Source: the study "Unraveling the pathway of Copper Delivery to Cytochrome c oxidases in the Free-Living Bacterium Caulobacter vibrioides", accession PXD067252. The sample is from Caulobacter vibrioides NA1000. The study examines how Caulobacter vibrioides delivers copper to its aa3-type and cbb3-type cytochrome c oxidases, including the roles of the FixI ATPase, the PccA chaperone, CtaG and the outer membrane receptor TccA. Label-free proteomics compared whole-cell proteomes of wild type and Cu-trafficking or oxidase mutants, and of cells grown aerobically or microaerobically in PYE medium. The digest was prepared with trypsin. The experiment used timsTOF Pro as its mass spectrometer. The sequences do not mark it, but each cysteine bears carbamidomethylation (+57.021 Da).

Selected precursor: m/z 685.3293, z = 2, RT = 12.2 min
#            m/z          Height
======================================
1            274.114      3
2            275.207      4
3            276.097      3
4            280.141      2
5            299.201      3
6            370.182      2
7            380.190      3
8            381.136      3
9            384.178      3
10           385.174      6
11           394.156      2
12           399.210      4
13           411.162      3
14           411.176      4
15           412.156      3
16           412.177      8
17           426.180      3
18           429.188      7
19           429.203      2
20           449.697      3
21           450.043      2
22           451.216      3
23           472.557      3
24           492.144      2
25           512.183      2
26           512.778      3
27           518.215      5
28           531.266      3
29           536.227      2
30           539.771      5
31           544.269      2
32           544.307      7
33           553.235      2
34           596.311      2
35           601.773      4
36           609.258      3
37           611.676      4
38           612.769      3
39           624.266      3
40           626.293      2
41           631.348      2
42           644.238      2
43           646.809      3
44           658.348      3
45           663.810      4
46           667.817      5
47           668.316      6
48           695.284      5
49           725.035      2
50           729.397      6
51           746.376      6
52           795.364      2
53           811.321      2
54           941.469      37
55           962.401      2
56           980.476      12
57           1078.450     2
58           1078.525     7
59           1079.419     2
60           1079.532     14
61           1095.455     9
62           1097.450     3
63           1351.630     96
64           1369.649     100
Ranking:
* QYHPDANPGDKK: 0.99
Molecular formula: C59H88N18O20 | Theoretical neutral mass: 1368.6422 Da | Precursor mass error: +1.3 ppm | Explained intensity: 43% | Bonds covered: 6 of 11
Annotated peaks:
  274.114 b2-H2O
  275.207 y2
  411.176 b3-H2O
  412.156 b3-NH3
  429.188 b3
  539.771 y10++
  544.307 y5
  658.348 y6
  695.284 b6-NH3
  729.397 y7
  941.469 y9
  962.401 b9-H2O
  1078.525 y10
  1095.455 b10
  1369.649 precursor